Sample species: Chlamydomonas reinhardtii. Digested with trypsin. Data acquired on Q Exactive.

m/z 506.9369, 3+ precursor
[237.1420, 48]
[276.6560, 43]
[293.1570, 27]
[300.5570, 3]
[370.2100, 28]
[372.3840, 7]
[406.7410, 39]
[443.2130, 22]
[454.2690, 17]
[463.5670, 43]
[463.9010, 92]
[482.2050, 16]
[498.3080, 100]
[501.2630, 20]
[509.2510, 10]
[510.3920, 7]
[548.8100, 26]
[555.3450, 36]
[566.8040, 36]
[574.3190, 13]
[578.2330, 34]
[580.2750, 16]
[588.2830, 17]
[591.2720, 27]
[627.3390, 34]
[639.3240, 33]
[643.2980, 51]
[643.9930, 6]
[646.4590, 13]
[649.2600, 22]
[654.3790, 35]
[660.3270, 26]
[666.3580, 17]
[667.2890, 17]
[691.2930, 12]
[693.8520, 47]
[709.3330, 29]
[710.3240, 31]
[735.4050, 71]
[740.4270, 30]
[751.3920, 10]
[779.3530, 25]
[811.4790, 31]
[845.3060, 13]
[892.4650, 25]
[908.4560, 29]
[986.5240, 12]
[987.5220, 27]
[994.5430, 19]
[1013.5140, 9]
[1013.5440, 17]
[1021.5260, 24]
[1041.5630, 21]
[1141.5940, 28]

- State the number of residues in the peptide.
  Its length is 13 residues.

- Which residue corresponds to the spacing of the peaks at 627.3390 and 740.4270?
  A difference of 113.0880 is observed; it matches leucine or isoleucine (L/I), residue mass 113.0841.

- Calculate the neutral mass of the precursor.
  The neutral mass is 1517.789 Da, from (m/z − 1.00728) × 3.

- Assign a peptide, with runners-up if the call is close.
  LQHEAEALEKLTH (99%)

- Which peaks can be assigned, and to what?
  - y3, 370.2100
- EALE internal, 443.2130
- y4, 498.3080
- precursor-NH3³⁺, 501.2630
- y5, 627.3390
- y11²⁺, 639.3240
- b6-NH3, 691.2930
- y6, 740.4270
- b7, 779.3530
- y7, 811.4790
- b8, 892.4650

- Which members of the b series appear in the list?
  b7 and b8.

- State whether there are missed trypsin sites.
  1, namely after K10.

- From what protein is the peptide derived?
  Uncharacterized protein (CHLRE_06g293850v5, A8JFK6), residues 267 to 279.

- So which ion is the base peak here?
  The m/z 498.3080 peak is y4, meaning the last 4 residues (KLTH), charge 1+.